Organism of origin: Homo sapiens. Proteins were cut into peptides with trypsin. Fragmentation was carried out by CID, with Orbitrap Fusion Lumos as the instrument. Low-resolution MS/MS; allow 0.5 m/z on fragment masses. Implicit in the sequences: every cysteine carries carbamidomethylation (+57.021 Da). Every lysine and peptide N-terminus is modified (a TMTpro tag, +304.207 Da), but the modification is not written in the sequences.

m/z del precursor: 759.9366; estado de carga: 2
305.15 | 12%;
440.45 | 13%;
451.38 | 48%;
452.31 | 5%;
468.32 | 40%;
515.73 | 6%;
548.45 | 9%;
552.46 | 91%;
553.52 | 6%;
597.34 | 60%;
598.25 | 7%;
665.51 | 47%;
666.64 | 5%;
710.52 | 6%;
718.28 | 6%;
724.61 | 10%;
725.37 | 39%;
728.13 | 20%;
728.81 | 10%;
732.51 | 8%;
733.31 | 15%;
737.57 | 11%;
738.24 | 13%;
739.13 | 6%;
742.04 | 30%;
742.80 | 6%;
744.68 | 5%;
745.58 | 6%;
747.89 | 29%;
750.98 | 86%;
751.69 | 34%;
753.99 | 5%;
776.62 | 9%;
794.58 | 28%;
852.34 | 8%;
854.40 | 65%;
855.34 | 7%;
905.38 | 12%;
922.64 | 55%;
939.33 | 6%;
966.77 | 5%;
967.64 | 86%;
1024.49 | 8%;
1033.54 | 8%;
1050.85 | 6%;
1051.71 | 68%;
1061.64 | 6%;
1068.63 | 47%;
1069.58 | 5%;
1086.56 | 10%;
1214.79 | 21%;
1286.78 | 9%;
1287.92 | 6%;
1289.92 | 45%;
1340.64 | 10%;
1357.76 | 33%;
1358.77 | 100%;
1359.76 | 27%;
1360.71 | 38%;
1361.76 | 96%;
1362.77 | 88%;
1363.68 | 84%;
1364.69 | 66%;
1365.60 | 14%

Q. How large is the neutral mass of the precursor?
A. That works out to 1517.859 Da: (m/z − 1.00728) × 2.

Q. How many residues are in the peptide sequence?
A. The peptide is 7 residues long.

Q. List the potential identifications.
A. YEQEITK [99%]

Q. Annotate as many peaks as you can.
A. 451.38 = y1, 552.46 = y2, 665.51 = y3, 794.58 = y4, 922.64 = y5, 1051.71 = y6, 468.32 = b1, 597.34 = b2, 725.37 = b3, 854.40 = b4, 967.64 = b5, 1068.63 = b6, 776.62 = y4-H2O, 440.45 = a1, 750.98 = p-H2O²⁺, 452.31 = y1+i, 553.52 = y2+i, 598.25 = b2+i, 666.64 = y3+i, 855.34 = b4+i, 1069.58 = b6+i